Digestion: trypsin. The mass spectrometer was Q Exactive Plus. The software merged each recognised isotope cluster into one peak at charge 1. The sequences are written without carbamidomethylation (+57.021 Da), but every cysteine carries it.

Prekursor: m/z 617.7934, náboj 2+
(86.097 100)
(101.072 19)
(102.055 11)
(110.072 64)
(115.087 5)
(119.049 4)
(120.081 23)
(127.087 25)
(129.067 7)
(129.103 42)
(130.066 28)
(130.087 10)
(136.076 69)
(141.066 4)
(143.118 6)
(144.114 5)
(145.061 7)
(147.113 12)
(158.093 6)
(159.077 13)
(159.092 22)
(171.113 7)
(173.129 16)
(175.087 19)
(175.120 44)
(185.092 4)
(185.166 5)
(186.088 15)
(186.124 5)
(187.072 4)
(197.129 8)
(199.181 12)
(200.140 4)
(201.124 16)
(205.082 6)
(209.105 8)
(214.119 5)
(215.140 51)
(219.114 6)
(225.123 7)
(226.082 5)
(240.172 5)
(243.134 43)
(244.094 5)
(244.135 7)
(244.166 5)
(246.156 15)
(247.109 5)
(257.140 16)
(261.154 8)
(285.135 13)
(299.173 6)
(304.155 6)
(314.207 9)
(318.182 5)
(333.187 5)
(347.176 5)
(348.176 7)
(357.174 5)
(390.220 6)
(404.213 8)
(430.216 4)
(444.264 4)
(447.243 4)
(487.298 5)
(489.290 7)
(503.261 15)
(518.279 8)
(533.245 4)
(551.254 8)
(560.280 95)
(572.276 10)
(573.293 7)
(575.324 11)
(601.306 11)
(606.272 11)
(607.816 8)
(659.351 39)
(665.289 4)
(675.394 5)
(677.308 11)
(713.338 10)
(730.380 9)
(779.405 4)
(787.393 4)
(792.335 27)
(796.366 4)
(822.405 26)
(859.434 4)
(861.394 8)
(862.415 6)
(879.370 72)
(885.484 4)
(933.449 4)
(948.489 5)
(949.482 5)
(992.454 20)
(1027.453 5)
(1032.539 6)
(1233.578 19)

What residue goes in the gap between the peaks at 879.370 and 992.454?
Subtraction gives 113.084, which matches the residue mass of leucine or isoleucine (L/I) (113.084).

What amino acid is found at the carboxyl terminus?
Residue: lysine (K).

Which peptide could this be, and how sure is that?
ELISN[Deamidated]ASDAADK
Probability: 0.99

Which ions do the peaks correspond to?
147.113 is y1, 404.213 is y4, 606.272 is y6, 677.308 is y7, 792.335 is y8, 879.370 is y9, 992.454 is y10, 243.134 is b2, 129.103 is y1-H2O, 130.087 is y1-NH3, 225.123 is b2-H2O, 102.055 is a1, 215.140 is a2, 314.207 is LIS internal, 86.097 is Imm-L/I

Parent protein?
Chaperone protein HtpG (htpG, A0AB37VPK7), residues 34 to 45 (shared; other genes: 1).

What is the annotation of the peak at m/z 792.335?
m/z 792.335 is labelled y8, which refers to the last 8 residues (NASDAADK), charge 1+.

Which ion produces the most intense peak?
m/z: 86.097 | Ion: Imm-L/I | Description: the immonium ion of leucine or isoleucine